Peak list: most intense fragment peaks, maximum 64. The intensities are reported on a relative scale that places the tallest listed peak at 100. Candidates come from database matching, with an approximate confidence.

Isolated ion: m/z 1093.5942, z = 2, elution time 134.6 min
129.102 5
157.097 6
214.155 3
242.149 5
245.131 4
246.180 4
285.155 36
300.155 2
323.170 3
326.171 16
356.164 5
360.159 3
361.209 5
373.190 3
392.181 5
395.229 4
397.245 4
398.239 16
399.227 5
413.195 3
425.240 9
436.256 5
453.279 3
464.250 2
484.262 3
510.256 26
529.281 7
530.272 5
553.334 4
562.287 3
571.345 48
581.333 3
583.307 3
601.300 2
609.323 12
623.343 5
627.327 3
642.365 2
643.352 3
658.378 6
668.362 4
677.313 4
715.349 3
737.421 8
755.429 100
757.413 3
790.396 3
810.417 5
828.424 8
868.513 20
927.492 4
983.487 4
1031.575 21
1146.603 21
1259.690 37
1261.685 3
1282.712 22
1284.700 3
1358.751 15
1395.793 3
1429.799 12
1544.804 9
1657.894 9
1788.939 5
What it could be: {"GVQLMLDAVIDYLPSPLDVK": "99%"}
Modifications: none
Theoretical neutral mass: 2185.1704 Da
Error: +1.6 ppm
Explained intensity: 82%
Bonds covered: 16 of 19
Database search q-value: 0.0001
Source protein: Elongation factor G (fusA, P68790)
Location: 266-285
Neutral mass: 2185.174 Da
Residues whose order the peaks leave open: G1-V2, P16-L17, V19-K20
Peak annotations: 129.102 = a2, 157.097 = b2, 214.155 = int. QL-CO, 242.149 = int. QL, 245.131 = int. LM, 246.180 = y2, 285.155 = b3, 300.155 = int. LDA, 326.171 = int. PLD, 360.159 = int. MLD, 361.209 = y3, 373.190 = int. QLM, 392.181 = int. IDY, 395.229 = int. LPSP, 398.239 = b4, 425.240 = int. PLDV, 510.256 = int. PSPLD, 529.281 = b5, 553.334 = y5-H2O, 571.345 = y5, 609.323 = int. PSPLDV, 642.365 = b6, 658.378 = y6, 737.421 = y7-H2O, 755.429 = y7, 810.417 = b8-H2O, 828.424 = b8, 868.513 = y8, 927.492 = b9, 1031.575 = y9, 1146.603 = y10, 1259.690 = y11, 1358.751 = y12, 1429.799 = y13, 1544.804 = y14, 1657.894 = y15, 1788.939 = y16

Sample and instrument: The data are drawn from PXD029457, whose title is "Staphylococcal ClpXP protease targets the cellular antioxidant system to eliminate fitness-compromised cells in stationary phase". The sample was sourced from Staphylococcus aureus. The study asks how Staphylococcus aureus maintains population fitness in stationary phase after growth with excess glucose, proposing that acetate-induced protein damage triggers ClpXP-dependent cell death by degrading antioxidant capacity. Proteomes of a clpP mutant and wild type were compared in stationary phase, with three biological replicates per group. Digestion of the proteins employed trypsin. The mass spectrometer used for acquisition was Orbitrap Fusion Lumos.